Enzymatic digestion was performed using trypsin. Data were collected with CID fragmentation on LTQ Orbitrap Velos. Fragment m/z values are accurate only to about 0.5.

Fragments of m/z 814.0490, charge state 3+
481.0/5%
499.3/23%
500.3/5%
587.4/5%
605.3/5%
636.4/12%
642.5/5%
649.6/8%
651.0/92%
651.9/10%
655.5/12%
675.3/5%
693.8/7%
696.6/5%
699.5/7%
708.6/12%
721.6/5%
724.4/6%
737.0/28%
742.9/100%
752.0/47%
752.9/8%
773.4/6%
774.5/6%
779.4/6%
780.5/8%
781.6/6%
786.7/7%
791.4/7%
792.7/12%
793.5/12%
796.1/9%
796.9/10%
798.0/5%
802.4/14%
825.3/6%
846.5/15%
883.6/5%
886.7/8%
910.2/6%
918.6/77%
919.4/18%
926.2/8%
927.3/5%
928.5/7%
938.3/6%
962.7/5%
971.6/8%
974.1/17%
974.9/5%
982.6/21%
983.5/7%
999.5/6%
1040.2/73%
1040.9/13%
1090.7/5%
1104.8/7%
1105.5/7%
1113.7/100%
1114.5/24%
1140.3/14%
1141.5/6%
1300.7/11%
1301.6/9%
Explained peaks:
m/z 499.3: y4
m/z 636.4: y5
m/z 846.5: y7
m/z 1300.7: y11
m/z 651.0: y11²⁺
m/z 708.6: y12²⁺
m/z 752.0: y13²⁺
m/z 825.3: y14²⁺
m/z 918.6: y15²⁺
m/z 982.6: y16²⁺
m/z 655.5: y16³⁺
m/z 1040.2: y17²⁺
m/z 1113.7: y18²⁺
m/z 605.3: b5
m/z 791.4: b6
m/z 1140.3: b9
m/z 971.6: b16²⁺
m/z 773.4: b6-H2O
m/z 742.9: y18³⁺ or y13-H2O²⁺
m/z 500.3: y4 iso1
m/z 1141.5: b9 iso1
m/z 1301.6: y11 iso1
Peptide candidates:
#1 TLFDQWM(ox)SDPENNPIHPNLR - 99%
Molecular formula: C107H158N30O34S; Calculated monoisotopic mass: 2439.1277 Da; Share of listed intensity explained: 65%; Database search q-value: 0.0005